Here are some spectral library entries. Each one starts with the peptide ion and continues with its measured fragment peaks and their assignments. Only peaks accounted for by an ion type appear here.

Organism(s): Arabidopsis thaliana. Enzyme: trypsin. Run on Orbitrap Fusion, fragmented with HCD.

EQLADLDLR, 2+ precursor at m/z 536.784
#1 84.045 174 (imm(E-H2O))
#2 86.097 408 (imm(L/I))
#3 102.056 175 (a1)
#4 175.121 183 (y1)
#5 240.101 629 (b2-H2O)
#6 258.112 325 (b2)
#7 288.207 866 (y2)
#8 353.188 275 (b3-H2O)
#9 403.233 175 (y3)
#10 516.321 322 (y4)
#11 631.354 693 (y5)
#12 702.390 999 (y6)
#13 815.477 794 (y7)
Assignment confidence: near certain